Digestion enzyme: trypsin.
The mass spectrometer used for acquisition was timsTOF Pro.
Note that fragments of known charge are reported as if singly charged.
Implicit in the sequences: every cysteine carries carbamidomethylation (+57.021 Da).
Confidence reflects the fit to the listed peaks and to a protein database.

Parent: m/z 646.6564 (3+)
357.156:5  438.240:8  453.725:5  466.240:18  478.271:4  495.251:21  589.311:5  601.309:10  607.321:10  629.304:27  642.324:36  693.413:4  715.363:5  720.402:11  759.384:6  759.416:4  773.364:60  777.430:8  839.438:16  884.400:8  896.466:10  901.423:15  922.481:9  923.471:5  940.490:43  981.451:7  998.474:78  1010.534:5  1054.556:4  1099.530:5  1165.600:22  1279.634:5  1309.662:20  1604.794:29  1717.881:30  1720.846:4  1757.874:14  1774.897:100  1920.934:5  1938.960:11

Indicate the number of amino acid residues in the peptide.
18 residues long.

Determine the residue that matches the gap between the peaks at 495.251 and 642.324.
Observed 147.073, residue mass 147.068, matched to phenylalanine (F).

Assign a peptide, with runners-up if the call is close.
YGLSAHPITPQMFGYAGK, 99%

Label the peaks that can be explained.
438.240  y4
495.251  y5
642.324  y6
773.364  y7
901.423  y8
998.474  y9
1099.530  y10
1309.662  y12
759.384  y14^2
1604.794  y15
1717.881  y16
1774.897  y17
629.304  b6
839.438  b8
940.490  b9
1165.600  b11
884.400  y8-17
981.451  y9-17
1757.874  y17-17
922.481  b9-18
601.309  a6

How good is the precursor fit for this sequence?
The error is -1.6 ppm relative to the theoretical m/z of 646.6575.

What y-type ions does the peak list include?
y4, y5, y6, y7, y8, y9, y10, y12, y14, y15, y16 and y17.

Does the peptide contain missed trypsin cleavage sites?
No missed cleavages.